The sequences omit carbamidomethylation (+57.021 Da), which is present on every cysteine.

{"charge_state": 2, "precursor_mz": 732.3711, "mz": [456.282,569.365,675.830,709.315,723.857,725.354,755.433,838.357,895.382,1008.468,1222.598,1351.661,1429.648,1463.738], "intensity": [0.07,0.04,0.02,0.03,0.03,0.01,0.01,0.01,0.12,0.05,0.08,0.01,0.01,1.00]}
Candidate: LQK[hydroxyisobutyryl]LGEGEGSMTK, 0.90
Formula: C61H106N16O23S | Theoretical neutral mass: 1462.7337 Da | Error: -4.2 ppm | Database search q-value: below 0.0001 | Species: Mus musculus | Precursor neutral mass: 1462.728 Da | Residues the ladder does not order: G7-K13
Fragment ions:
709.315 y7
838.357 y8
895.382 y9
1008.468 y10
1222.598 y11
675.830 y12²⁺
456.282 b3
569.365 b4
755.433 b6
723.857 prec-NH3²⁺
1463.738 prec

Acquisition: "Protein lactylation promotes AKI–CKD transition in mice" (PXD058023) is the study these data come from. Material from Mus musculus was analysed. Conditions of this sample: material: kidney. The peptides come from proteins digested with trypsin. The instrument was timsTOF Pro. The peak lists were processed by MaxQuant, which moves fragments of known charge to their 1+ m/z.